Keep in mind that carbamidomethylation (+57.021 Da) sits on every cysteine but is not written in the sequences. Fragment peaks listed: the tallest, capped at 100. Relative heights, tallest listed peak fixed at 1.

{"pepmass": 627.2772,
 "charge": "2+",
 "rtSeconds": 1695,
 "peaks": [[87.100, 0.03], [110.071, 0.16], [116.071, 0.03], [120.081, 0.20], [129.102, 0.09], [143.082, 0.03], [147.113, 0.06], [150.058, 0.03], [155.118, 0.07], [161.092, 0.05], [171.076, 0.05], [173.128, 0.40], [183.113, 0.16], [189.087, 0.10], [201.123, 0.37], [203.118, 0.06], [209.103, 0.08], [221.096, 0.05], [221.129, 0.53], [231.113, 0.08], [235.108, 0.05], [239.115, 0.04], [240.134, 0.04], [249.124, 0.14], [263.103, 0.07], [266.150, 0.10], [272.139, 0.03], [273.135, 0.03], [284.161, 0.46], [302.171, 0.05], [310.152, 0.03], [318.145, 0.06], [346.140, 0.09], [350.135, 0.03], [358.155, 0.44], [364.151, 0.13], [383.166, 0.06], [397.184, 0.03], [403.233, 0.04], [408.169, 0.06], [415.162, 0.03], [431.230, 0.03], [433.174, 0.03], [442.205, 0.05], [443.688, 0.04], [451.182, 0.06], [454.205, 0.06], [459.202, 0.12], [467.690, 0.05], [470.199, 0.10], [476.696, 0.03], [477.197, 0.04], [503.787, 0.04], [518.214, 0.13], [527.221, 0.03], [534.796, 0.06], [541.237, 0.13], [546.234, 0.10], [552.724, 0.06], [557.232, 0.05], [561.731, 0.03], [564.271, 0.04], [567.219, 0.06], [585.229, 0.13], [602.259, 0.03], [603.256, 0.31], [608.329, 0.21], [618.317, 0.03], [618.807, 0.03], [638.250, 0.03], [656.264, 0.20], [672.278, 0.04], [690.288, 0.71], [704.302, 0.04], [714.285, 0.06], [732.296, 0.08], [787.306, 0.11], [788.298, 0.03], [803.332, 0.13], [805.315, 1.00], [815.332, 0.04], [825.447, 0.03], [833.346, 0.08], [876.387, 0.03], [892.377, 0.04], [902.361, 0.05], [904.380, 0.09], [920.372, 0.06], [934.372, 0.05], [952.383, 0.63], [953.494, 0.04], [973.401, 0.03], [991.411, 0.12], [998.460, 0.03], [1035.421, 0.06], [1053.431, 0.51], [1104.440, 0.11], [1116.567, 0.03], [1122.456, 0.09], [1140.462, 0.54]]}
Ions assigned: immonium H = 110.071, immonium F = 120.081, y1 = 150.058, int ST-CO = 161.092, int ST-H2O = 171.076, a2 = 173.128, b2-H2O = 183.113, int ST = 189.087, b2 = 201.123, int HA = 209.103, y2 = 221.096, int TF-CO = 221.129, int TF-H2O = 231.113, int FD-CO = 235.108, int TH = 239.115, int TF = 249.124, int FD = 263.103, b3-H2O = 284.161, b3 = 302.171, int THA = 310.152, int TFD-H2O = 346.140, int FDS = 350.135, y3 = 358.155, int TFD = 364.151, int GSTH = 383.166, int STHA = 397.184, b4-H2O = 431.230, int STFD = 451.182, y4 = 459.202, y9-H2O²⁺ = 467.690, y9²⁺ = 476.696, y9²⁺+i = 477.197, y10-H2O²⁺ = 518.214, y10²⁺ = 527.221, y5 = 546.234, y11-H2O²⁺ = 561.731, b5 = 564.271, y6 = 603.256, y7-H2O = 672.278, y7 = 690.288, y8-H2O = 787.306, y8 = 805.315, y9-H2O = 934.372, y9 = 952.383, y10-H2O = 1035.421, y10 = 1053.431, y11-H2O = 1122.456, y11 = 1140.462
Top hit: ISTFDSGSTHAM, 99%
Modifications: none; Chemical formula: C52H80N14O20S; Explained intensity: 72%; Backbone bonds with an ion: 11 of 11; Precursor neutral mass: 1252.540 Da; Termini: one end was not made by the enzyme; Residues the ladder does not order: none

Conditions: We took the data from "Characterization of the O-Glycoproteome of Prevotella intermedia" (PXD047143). Source organism: Prevotella intermedia ATCC 25611 = DSM 20706. Experimental condition: strain: ATCC 25611. Proteins were cut into peptides with trypsin. Tandem mass spectra were obtained on Orbitrap Fusion Lumos.